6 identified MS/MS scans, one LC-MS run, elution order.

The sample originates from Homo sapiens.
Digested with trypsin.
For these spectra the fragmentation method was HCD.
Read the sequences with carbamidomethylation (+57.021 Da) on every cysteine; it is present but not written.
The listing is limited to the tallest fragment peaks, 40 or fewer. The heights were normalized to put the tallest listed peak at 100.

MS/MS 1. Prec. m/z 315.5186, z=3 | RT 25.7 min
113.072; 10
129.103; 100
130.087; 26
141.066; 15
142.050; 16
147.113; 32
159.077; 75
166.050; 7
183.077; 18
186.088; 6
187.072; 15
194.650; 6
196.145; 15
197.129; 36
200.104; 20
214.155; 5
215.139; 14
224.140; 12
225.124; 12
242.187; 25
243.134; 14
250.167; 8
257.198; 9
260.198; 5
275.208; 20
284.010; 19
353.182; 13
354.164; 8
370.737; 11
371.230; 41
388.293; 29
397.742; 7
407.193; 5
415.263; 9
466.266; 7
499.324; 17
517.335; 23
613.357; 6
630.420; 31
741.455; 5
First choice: N[Deamidated]AQLELKK [probable, 90%]; alternatively NAQ[Deamidated]LELKK [unlikely, 5%]
Molecular formula: C41H73N11O14; Share of listed intensity explained: 72%; Source protein: DnaJ homolog subfamily C member 7 (DNAJC7, Q99615); Species: Homo sapiens; Order taken from the database: none
Ion assignments for the first candidate:
129.10 → y1-H2O
130.09 → y1-NH3
147.11 → y1
159.08 → a2
187.07 → b2
194.65 → y3++
200.10 → internal AQ
215.14 → internal LE-CO
225.12 → internal LE-H2O
242.19 → internal LK
243.13 → internal LE
250.17 → y4-H2O++
257.20 → y2-H2O
275.21 → y2
370.74 → y6-H2O++
371.23 → y6-NH3++
388.29 → y3
415.26 → y7++
499.32 → y4-H2O
517.34 → y4
630.42 → y5
741.46 → y6-NH3

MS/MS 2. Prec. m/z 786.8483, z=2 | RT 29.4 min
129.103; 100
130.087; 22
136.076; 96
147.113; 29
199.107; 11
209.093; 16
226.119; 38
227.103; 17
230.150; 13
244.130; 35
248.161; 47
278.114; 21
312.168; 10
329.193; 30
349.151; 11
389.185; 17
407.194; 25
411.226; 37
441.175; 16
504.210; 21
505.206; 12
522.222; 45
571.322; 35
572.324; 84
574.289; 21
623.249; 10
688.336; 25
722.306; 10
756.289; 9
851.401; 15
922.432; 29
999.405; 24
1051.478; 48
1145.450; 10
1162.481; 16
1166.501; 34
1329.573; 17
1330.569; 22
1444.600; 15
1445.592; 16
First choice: KDYN[Deamidated]EAYNYYTK [confident, 99%]
Molecular formula: C72H97N15O25; Share of listed intensity explained: 80%; Source protein: DnaJ homolog subfamily C member 7 (DNAJC7, Q99615); Species: Homo sapiens; Order taken from the database: none
Ion assignments:
129.10 → y1-H2O
130.09 → y1-NH3
136.08 → immonium Y
147.11 → y1
226.12 → b2-H2O
227.10 → b2-NH3
230.15 → y2-H2O
244.13 → b2
248.16 → y2
278.11 → internal YN
349.15 → internal AYN
389.19 → b3-H2O
407.19 → b3
411.23 → y3
441.18 → internal YNY
504.21 → b4-H2O
522.22 → b4
574.29 → y4
688.34 → y5
722.31 → b6
851.40 → y6
922.43 → y7
999.41 → b8
1051.48 → y8
1145.45 → b9-NH3
1162.48 → b9
1166.50 → y9
1329.57 → y10
1330.57 → y10 13C
1444.60 → y11
1445.59 → y11 13C

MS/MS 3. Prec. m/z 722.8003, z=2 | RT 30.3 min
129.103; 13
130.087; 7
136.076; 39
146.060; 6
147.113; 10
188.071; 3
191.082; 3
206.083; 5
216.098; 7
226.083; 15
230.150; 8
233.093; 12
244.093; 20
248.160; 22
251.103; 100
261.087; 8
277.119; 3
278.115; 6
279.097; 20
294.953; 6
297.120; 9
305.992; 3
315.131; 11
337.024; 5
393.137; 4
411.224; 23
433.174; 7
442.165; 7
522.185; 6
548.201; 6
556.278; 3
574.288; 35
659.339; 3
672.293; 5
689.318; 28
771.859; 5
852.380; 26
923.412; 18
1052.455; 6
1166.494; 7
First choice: DYNEAYN[Deamidated]YYTK [confident, 99%]
Molecular formula: C66H85N13O24; Share of listed intensity explained: 86%; Source protein: DnaJ homolog subfamily C member 7 (DNAJC7, Q99615); Species: Homo sapiens; Order taken from the database: D1-Y2
Ion assignments:
129.10 → y1-H2O
130.09 → y1-NH3
136.08 → immonium Y
147.11 → y1
216.10 → internal NE-CO
226.08 → internal NE-H2O
230.15 → y2-H2O
244.09 → internal NE
248.16 → y2
251.10 → a2
261.09 → b2-H2O
278.12 → internal YN
279.10 → b2
297.12 → internal NEA-H2O
315.13 → internal NEA
393.14 → b3
411.22 → y3
522.19 → b4
556.28 → y4-H2O
574.29 → y4
672.29 → y5-NH3
689.32 → y5
852.38 → y6
923.41 → y7
1052.46 → y8
1166.49 → y9

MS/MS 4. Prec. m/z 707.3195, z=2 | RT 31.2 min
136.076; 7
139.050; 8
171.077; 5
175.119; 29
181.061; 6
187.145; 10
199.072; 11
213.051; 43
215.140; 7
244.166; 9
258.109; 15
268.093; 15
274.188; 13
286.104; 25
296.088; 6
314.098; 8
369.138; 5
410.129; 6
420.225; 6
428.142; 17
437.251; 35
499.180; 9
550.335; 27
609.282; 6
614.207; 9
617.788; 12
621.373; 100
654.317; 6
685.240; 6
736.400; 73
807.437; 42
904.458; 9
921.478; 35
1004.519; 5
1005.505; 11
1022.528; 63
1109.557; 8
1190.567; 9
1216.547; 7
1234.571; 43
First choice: [Acetyl]-M[Oxidation]DSTNADALYVR [confident, 99%]
Molecular formula: C58H92N16O23S; Share of listed intensity explained: 62%; Source protein: DnaJ homolog subfamily C member 7 (DNAJC7, Q99615); Species: Homo sapiens; Order taken from the database: M1-D2
Ion assignments:
136.08 → immonium Y
175.12 → y1
258.11 → internal ADA
274.19 → y2
420.23 → y3-NH3
437.25 → y3
550.34 → y4
621.37 → y5
736.40 → y6
807.44 → y7
904.46 → y8-NH3
921.48 → y8
1004.52 → y9-H2O
1005.51 → y9-NH3
1022.53 → y9
1109.56 → y10

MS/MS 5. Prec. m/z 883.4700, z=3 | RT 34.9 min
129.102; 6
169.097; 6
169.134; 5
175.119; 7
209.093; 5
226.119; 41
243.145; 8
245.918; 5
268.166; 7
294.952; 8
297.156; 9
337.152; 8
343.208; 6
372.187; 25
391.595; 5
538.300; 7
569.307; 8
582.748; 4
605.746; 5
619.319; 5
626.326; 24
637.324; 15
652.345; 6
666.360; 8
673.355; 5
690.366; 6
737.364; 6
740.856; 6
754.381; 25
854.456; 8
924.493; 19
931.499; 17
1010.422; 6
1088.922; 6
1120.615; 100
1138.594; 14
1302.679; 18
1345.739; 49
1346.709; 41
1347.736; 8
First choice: NKEPPAPAQQLQPQPVAVQGPEPAR as its M+1 isotope [probable, 90%]
Molecular formula: C116H187N35O36; Share of listed intensity explained: 73%; Source protein: Putative divalent cation/proton antiporter TMEM165 (TMEM165, Q9HC07); Species: Homo sapiens; Order taken from the database: N1-K2, P4-A6, P7-Q12, P13-Q14, P15-V16, A17-V18, P21-E22, P23-A24
Ion assignments:
169.10 → internal PA
175.12 → y1
226.12 → b2-NH3
243.15 → b2
268.17 → internal PVA
297.16 → internal PAQ
343.21 → y3
372.19 → b3
538.30 → internal PAQQL
569.31 → y5
619.32 → b6-H2O
626.33 → y6
637.32 → b6
666.36 → internal PAQQLQ
673.36 → y13++
737.36 → y7-NH3
754.38 → y7
924.49 → y9
1120.62 → y11
1138.59 → y22++
1302.68 → b12
1345.74 → y13

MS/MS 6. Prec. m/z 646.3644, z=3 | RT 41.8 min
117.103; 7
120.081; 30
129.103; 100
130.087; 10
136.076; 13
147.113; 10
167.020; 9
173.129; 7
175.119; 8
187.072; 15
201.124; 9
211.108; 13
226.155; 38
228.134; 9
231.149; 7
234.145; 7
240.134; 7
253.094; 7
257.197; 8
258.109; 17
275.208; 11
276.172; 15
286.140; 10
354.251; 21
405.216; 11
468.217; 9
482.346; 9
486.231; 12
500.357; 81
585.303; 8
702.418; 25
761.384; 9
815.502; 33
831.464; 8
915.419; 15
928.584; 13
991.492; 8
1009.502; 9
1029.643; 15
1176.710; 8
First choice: FKEVGEAFTILSDPKKK [confident, 99%]
Molecular formula: C90H145N21O26; Share of listed intensity explained: 80%; Source protein: DnaJ homolog subfamily C member 7 (DNAJC7, Q99615); Species: Homo sapiens; Order taken from the database: F1-K2, V4-A7, S12-D13, P14-K15
Ion assignments:
120.08 → immonium F
129.10 → y1-H2O
130.09 → y1-NH3
147.11 → y1
173.13 → internal LS-CO
187.07 → internal GE
201.12 → internal LS
226.16 → internal PK
257.20 → y2-H2O
258.11 → internal GEA
275.21 → y2
276.17 → b2
286.14 → internal EVG
354.25 → internal PKK
405.22 → b3
482.35 → y4-H2O
500.36 → y4
702.42 → y6
761.38 → b7
815.50 → y7
831.46 → y15++
928.58 → y8
991.49 → b9-H2O
1009.50 → b9
1029.64 → y9
1176.71 → y10